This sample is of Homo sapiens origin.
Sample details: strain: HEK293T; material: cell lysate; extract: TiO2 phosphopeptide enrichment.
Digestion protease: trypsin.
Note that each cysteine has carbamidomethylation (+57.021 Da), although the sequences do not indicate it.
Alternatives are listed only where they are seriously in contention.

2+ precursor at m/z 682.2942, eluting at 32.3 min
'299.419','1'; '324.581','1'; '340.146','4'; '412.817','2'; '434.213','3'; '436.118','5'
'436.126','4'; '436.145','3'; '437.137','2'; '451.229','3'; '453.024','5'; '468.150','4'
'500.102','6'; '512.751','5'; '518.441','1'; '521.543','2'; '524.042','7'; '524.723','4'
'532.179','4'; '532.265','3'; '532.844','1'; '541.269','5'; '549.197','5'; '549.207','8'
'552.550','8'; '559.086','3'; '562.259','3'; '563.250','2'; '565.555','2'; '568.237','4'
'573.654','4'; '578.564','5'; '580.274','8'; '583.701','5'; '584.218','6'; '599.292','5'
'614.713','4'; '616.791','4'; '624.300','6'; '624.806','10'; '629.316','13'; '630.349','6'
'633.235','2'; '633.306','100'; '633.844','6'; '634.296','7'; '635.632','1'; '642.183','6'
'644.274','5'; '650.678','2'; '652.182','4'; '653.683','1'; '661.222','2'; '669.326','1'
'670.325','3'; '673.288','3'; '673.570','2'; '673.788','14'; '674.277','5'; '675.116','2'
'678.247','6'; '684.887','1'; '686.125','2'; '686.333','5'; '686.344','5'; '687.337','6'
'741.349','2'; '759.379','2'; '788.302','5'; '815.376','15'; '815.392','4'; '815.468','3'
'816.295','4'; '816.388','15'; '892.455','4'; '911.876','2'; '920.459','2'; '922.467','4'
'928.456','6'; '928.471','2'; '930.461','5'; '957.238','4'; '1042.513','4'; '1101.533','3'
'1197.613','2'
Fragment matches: 532.265 -> y5, 629.316 -> y6 +P, 686.333 -> y7 +G, 815.376 -> y8 +E, 928.471 -> y9 +L, 1042.513 -> y10 +N, 436.126 -> b4, 549.207 -> b5 +L, 678.247 -> b6 +E, 512.751 -> y10-H2O^2, 541.269 -> y11-H2O^2, 451.229 -> b5-H3PO4, 532.179 -> b5-NH3, 580.274 -> b6-H3PO4, 661.222 -> b6-NH3, 633.306 -> p-H3PO4^2, 673.288 -> p-H2O^2, 673.788 -> p-NH3^2
Proposed peptide: S[Phospho]PGNLEGPWGGGR
Confidence: 0.99
Elemental formula: C55H83N18O21P
Calculated monoisotopic mass: 1362.5718 Da
Precursor mass error: +1.5 ppm
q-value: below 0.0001
Protein match: Putative GTP-binding protein 6 (GTPBP6, O43824)
Observed mass: 1362.574 Da